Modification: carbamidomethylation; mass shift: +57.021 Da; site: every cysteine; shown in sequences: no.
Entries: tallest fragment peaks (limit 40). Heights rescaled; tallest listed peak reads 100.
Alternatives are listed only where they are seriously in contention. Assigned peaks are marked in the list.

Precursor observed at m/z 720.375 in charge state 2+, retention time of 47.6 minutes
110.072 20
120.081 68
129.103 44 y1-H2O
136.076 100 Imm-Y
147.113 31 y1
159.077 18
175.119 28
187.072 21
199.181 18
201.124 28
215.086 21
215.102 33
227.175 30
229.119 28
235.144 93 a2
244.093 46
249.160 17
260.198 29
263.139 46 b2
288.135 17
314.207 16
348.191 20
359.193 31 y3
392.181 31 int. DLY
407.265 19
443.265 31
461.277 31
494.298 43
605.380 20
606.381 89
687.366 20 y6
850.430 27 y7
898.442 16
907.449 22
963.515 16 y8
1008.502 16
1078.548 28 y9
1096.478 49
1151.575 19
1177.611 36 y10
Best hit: YVVDLYLNTPDK (almost certain)
PTMs: none
Formula: C67H102N14O21
Calculated monoisotopic mass: 1438.7344 Da
Matched intensity: 38%
Source protein: Ankyrin repeat and LEM domain-containing protein 2 (ANKLE2, Q86XL3)
Order taken from the database: Y1-V2, L7-T9, P10-D11

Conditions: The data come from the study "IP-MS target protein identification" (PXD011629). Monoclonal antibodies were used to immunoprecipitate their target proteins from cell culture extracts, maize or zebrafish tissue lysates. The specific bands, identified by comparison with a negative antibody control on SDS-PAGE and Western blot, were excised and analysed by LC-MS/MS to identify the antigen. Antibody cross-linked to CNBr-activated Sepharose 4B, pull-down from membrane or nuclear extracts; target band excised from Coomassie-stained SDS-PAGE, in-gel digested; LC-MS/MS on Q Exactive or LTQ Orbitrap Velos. Digestion was done with trypsin. Precursors were fragmented using HCD.